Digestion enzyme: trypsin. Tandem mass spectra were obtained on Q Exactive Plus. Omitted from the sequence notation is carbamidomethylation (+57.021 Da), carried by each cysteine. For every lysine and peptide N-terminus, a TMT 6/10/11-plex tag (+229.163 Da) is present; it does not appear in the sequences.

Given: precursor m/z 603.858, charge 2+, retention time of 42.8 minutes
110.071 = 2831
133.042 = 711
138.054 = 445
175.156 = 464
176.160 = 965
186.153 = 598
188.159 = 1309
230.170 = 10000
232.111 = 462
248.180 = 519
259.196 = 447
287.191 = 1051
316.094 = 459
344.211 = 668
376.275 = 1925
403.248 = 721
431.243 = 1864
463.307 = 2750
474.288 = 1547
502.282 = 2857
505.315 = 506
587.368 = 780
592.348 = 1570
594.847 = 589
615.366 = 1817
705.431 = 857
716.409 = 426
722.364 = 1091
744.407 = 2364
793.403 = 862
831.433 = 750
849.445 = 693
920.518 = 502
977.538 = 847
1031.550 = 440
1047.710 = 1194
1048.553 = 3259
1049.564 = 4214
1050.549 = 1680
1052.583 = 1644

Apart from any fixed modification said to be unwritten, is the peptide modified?
Nope.

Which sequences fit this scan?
{"GGSAIESK": "almost certain, 99%"}

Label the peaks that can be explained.
230.17  whole tag
259.20  a1
287.19  b1
344.21  b2
376.28  y1
403.25  a3
431.24  b3
463.31  y2
474.29  a4
502.28  b4
587.37  a5
592.35  y3
594.85  p-H2O++
615.37  b5
705.43  y4
716.41  a6
744.41  b6
831.43  b7
920.52  y7